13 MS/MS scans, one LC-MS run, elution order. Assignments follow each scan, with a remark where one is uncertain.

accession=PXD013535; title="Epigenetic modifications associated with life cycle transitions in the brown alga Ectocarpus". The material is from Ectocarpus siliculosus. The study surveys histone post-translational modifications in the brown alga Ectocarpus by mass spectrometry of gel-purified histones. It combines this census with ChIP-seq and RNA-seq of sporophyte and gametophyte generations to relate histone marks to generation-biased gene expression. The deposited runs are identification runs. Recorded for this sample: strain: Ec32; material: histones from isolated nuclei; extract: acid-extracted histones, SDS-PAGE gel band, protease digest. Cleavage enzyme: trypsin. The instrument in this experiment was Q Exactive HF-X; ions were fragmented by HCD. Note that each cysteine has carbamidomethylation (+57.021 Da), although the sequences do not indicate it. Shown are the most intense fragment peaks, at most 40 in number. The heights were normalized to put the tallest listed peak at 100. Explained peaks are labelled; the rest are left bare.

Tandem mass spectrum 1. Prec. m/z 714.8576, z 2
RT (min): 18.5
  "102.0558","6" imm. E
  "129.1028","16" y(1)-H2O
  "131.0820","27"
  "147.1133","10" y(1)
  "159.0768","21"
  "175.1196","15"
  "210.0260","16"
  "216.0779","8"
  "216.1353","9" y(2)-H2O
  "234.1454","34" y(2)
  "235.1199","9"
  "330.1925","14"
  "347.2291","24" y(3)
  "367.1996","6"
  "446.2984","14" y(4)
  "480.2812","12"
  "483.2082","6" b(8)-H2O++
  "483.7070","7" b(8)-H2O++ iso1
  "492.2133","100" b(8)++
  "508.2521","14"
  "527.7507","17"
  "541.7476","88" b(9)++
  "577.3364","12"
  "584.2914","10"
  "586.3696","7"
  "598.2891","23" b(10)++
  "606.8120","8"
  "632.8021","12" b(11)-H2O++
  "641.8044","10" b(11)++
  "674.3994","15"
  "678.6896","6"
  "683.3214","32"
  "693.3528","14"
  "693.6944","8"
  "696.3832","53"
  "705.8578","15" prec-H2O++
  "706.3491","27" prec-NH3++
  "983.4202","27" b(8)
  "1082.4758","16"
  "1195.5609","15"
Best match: TTREENHDVISK (confidence 0.90)

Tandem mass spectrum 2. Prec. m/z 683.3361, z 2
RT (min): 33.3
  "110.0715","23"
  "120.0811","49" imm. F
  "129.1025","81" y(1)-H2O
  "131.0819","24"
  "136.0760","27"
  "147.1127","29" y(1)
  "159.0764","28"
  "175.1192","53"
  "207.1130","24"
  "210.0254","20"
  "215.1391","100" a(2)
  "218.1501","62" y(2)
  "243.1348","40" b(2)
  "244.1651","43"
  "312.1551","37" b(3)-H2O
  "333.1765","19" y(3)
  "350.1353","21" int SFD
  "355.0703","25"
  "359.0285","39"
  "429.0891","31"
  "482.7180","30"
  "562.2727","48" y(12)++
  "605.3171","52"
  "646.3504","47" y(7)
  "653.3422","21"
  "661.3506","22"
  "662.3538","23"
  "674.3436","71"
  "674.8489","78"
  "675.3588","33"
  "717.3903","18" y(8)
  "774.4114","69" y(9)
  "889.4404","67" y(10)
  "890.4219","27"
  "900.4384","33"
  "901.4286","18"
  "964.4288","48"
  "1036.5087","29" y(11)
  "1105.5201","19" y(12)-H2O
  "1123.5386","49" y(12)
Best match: ELSFDGAGAGKDAK (confidence 0.99)

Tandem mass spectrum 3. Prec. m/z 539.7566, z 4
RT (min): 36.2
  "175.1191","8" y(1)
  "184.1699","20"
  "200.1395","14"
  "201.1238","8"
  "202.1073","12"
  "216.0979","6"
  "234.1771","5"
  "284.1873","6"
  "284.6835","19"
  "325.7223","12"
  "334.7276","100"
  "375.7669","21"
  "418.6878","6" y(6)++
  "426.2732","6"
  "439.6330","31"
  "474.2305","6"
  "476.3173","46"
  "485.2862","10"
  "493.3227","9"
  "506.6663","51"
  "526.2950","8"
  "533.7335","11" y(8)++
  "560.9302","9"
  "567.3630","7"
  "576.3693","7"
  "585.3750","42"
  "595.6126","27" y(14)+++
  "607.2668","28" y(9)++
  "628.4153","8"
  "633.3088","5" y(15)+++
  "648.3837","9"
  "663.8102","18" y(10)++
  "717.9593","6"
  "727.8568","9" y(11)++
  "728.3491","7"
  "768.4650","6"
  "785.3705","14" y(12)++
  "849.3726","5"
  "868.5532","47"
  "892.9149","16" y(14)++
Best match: GSNISQDKIFTECDESR[Methyl]R (confidence 0.95)

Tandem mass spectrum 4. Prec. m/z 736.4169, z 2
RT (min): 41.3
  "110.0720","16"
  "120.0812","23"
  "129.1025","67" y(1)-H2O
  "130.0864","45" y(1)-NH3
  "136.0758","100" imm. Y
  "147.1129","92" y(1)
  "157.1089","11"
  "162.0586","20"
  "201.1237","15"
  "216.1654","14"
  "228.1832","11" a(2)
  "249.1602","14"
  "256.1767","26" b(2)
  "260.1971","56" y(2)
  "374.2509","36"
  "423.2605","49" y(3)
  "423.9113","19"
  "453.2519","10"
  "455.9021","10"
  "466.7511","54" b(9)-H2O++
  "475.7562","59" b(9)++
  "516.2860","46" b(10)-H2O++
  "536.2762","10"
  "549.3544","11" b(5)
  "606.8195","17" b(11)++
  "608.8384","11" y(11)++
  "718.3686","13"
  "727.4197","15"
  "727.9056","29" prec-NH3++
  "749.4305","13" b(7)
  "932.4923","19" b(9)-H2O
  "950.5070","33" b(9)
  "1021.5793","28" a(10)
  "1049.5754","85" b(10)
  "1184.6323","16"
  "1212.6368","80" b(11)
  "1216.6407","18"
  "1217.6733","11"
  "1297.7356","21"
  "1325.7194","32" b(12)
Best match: RVPPVAENSVYIK (confidence 0.99)

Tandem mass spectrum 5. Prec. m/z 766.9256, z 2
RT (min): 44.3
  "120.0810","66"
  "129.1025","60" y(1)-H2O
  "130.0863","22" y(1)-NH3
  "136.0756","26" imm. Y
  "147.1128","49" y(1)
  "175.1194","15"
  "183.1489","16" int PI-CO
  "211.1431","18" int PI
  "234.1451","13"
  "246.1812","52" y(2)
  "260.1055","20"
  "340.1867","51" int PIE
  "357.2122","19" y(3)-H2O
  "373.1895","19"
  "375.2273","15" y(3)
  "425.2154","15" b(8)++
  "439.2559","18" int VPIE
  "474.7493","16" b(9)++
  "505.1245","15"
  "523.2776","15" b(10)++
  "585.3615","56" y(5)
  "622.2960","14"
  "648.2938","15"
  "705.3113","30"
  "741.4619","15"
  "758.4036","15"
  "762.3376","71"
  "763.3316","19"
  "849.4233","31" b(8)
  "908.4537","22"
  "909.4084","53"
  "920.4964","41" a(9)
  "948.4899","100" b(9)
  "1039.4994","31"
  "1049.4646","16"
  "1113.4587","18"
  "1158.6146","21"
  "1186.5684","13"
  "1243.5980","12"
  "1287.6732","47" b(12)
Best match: RVGGSTYQVPIEVK (confidence 0.90)
Another precursor seems to contribute: KPAPAASGGGGGMFGM[Oxidation]FGGGGGGGESK (3+), giving y(2) 234.1451, y(8) 648.2938, y(10) 762.3376, b(12) 908.4537, y(11) 909.4084, b(13) 1039.4994, y(13) 1113.4587, b(14) 1186.5684, b(15) 1243.5980

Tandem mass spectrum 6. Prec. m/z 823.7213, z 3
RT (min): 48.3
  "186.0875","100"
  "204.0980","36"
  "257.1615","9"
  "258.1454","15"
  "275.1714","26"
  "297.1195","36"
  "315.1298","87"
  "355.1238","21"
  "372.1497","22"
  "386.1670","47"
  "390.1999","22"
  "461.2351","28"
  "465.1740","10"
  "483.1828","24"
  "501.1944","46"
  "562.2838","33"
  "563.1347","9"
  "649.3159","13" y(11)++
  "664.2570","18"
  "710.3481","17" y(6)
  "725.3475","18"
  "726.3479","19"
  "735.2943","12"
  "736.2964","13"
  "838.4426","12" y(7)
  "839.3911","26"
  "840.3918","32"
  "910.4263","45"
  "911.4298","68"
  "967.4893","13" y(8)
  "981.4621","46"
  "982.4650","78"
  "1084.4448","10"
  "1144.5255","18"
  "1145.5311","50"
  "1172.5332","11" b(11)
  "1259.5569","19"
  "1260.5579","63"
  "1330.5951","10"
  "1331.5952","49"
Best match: GILADRGVDCDGCLEKSDYVAR (confidence 0.60); or anything else (confidence 0.40)

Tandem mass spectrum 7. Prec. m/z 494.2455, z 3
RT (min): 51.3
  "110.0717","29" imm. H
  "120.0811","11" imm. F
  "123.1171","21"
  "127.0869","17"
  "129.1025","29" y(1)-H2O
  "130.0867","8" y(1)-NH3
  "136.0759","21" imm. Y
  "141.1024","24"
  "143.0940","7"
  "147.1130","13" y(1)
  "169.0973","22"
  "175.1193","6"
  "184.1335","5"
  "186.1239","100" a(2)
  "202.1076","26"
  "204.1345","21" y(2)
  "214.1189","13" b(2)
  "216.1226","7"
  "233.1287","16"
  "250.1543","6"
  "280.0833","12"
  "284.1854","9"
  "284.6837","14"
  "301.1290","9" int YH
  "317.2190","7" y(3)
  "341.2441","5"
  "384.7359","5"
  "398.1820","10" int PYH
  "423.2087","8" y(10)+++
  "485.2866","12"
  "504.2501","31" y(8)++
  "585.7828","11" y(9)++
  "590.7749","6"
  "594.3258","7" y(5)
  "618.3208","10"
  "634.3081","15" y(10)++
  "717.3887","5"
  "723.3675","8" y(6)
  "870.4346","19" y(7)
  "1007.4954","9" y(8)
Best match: NVPYHFEYNLGK (confidence 0.99)

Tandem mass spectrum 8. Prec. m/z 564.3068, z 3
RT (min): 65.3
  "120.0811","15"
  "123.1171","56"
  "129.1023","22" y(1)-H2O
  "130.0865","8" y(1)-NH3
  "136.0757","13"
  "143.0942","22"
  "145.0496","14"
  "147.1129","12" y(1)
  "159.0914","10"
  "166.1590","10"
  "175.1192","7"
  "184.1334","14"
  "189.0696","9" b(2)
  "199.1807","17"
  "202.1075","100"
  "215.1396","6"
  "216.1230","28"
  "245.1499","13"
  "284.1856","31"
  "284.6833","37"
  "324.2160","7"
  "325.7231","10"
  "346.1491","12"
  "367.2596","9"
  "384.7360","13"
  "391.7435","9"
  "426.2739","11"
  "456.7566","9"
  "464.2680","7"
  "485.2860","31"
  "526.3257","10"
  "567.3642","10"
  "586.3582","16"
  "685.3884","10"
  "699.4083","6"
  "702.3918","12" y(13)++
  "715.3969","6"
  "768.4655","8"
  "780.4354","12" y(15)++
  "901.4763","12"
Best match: MGVLADTLKTISNAEK (confidence 0.90)

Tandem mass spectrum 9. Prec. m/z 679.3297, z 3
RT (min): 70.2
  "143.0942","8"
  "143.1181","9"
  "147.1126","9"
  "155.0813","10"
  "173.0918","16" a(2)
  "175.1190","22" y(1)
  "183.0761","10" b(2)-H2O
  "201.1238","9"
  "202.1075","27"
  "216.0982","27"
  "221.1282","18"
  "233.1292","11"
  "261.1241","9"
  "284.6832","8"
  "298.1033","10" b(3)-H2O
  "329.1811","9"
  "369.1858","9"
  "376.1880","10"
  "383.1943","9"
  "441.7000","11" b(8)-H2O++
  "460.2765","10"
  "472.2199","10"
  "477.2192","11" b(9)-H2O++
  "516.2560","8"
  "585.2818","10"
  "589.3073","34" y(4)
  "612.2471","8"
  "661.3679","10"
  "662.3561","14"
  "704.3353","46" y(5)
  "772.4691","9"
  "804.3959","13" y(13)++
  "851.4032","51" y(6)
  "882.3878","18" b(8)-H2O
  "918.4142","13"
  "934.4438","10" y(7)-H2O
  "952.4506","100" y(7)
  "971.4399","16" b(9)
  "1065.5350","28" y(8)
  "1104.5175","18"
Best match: EADLDKNNALTFDEWVR (confidence 0.90)

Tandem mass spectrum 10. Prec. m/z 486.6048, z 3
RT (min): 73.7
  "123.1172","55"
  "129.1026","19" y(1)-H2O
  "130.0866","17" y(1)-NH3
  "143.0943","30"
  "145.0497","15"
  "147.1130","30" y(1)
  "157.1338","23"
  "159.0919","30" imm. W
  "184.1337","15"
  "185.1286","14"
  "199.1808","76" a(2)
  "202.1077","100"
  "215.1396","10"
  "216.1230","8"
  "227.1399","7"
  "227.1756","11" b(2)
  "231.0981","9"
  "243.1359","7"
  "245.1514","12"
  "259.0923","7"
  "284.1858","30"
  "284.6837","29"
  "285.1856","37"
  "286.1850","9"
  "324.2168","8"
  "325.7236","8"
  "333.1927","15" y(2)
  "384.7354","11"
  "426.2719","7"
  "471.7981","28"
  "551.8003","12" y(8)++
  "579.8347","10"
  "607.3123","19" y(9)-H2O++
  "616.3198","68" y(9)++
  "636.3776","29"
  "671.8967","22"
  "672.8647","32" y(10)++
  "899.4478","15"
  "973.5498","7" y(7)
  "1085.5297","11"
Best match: LIEELERELWK (confidence 0.99)

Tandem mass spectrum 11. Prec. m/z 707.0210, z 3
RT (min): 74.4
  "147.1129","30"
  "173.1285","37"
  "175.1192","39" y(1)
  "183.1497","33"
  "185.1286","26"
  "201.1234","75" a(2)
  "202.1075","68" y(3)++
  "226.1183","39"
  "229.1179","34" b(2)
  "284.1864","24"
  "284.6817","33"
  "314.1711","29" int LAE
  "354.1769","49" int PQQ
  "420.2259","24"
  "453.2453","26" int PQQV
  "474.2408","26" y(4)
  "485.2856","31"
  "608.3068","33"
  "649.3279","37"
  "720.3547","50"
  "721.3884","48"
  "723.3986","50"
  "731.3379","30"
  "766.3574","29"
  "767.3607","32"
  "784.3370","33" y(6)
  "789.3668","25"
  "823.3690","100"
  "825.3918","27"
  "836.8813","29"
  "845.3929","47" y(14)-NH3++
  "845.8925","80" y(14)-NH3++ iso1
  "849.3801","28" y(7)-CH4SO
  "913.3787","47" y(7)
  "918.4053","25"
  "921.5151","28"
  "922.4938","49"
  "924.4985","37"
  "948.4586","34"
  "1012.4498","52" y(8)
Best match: EVLAEIPQQVVEYM[Oxidation]ANNR (confidence 0.90)

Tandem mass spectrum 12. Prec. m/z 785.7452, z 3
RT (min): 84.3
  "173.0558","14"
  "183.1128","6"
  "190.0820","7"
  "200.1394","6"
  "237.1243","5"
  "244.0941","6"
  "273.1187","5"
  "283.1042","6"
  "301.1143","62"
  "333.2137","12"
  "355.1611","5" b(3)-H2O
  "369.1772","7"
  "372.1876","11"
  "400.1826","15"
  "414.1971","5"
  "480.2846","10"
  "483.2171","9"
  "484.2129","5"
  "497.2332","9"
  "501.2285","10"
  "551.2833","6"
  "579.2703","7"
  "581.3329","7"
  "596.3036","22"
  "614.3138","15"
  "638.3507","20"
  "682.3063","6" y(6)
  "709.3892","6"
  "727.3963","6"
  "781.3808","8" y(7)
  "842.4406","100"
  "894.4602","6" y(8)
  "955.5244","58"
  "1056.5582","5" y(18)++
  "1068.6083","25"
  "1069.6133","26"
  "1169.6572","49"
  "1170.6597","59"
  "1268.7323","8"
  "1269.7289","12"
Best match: DKEYIVRDTEVLIVDTFSGR (confidence 0.60); or anything else (confidence 0.40)
Another precursor seems to contribute: GDQVTLIGFGTFSVK (2+), giving b(2) 173.0558, b(3) 301.1143, y(3) 333.2137, b(4) 400.1826, y(4) 480.2846, b(5) 501.2285, y(5) 581.3329, b(6) 614.3138, y(6) 638.3507, b(7) 727.3963, y(8) 842.4406, y(9) 955.5244, y(10) 1068.6083, y(11) 1169.6572, y(12) 1268.7323

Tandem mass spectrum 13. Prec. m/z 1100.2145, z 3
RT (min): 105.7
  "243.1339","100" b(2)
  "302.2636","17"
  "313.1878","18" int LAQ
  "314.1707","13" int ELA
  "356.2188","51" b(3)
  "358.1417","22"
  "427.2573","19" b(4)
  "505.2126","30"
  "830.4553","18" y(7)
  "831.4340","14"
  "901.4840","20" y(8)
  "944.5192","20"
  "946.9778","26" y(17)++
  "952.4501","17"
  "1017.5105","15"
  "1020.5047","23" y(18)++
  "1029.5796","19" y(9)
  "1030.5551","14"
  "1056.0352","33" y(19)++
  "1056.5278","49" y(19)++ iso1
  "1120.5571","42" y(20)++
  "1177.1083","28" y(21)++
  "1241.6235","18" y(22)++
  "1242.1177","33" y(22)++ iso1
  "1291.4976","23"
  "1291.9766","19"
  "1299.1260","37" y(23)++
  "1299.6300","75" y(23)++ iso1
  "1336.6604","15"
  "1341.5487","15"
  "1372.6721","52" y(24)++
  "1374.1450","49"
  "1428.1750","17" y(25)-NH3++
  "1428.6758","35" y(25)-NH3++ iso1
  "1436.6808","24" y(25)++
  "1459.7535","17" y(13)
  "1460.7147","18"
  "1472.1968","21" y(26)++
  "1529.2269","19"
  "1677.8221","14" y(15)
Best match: LELAQFDELEAFSQFASDLDKATQNQLAR (confidence 0.99)